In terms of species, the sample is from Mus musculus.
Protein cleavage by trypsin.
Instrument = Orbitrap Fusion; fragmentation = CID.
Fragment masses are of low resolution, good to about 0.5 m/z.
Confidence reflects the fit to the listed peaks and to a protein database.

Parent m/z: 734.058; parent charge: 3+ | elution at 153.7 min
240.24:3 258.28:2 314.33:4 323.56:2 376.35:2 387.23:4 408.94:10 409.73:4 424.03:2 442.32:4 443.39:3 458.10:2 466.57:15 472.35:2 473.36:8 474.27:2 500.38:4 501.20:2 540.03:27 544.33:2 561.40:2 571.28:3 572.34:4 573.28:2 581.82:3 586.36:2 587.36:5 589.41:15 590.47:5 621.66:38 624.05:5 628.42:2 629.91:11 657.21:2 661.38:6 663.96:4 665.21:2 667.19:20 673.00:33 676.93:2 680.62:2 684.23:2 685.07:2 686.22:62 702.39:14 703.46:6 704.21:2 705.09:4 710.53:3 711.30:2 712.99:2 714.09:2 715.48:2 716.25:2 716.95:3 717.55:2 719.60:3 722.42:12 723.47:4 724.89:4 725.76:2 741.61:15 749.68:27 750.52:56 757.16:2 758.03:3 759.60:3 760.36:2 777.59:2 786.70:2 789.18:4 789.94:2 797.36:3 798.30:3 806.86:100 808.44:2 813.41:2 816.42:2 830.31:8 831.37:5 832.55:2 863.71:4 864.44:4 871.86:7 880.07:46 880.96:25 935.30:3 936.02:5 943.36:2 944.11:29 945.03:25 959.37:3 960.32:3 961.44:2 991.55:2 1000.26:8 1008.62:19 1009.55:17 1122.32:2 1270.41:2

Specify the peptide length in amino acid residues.
Residues: 16.

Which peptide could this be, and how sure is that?
ALEQFLQEYFDGNLK[+229.1629]R
Match probability: 99%

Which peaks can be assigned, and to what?
408.94 [y(5)^2 or y(8)-18^3]; 442.32 [b(4)]; 466.57 [y(6)^2]; 540.03 [y(7)^2]; 571.28 [b(5)-18]; 572.34 [b(5)-17]; 589.41 [b(5)]; 590.47 [b(5) M+1]; 621.66 [y(8)^2]; 628.42 [y(3)-17]; 629.91 [y(13)^3]; 673.00 [y(14)^3]; 686.22 [y(9)^2]; 702.39 [b(6)]; 703.46 [b(6) M+1]; 749.68 [y(10)^2]; 759.60 [y(4)]; 806.86 [y(11)^2]; 816.42 [y(5)]; 830.31 [b(7)]; 831.37 [b(7) M+1]; 880.07 [y(12)^2]; 944.11 [y(13)^2]; 959.37 [b(8)]; 1008.62 [y(14)^2]

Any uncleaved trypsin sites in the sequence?
The chain stayed uncut after K15, which makes 1.